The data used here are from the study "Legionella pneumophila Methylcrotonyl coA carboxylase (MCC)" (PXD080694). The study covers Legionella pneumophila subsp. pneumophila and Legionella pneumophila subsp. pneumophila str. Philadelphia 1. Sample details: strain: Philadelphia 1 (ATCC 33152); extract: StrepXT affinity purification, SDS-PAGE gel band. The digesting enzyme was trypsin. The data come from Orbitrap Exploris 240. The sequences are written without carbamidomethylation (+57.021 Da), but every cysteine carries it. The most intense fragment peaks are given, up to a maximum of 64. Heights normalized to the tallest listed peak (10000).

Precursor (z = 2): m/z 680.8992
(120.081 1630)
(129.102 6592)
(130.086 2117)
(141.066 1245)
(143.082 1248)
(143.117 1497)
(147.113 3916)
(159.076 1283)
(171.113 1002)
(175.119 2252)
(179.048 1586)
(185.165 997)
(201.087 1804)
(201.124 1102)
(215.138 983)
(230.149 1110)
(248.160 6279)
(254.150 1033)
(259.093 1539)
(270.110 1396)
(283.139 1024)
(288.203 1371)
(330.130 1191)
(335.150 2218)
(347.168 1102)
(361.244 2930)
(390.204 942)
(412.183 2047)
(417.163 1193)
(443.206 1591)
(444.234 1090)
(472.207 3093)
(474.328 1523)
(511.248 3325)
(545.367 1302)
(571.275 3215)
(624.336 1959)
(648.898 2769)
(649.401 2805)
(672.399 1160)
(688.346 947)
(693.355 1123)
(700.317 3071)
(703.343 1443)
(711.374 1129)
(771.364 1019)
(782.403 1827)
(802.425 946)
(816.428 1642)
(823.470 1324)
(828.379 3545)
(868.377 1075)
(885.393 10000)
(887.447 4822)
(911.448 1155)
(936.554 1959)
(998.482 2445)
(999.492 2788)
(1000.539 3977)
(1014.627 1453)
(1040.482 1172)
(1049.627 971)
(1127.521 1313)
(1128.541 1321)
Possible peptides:
  KAM(+15.99)LQDIAILTK (confident)
Mods: oxidation on M3
Molecular formula: C60H109N15O18S
Calculated monoisotopic mass: 1359.7796 Da
Precursor mass error: +3.1 ppm
Intensity explained: 31%
Source protein: Chaperonin GroEL (groEL, Q5ZXP3)
Protein positions: 285-296
Taxon: Legionella pneumophila
Order not fixed by the main ion series: K1-M3, L4-D6
Annotation: 129.10 = y1-H2O | 248.16 = y2 | 147.11 = y1 | 361.24 = y3 | 649.40 = precursor-CH4SO^2+i | 648.90 = precursor-CH4SO^2 | 130.09 = y1-NH3 | 936.55 = b9-CH4SO | 816.43 = b7 | 474.33 = y4 | 1014.63 = y9 | 703.34 = b6 | 823.47 = b8-CH4SO | 545.37 = y5 | 230.15 = y2-H2O | 444.23 = b8^2 | 1049.63 = b10-CH4SO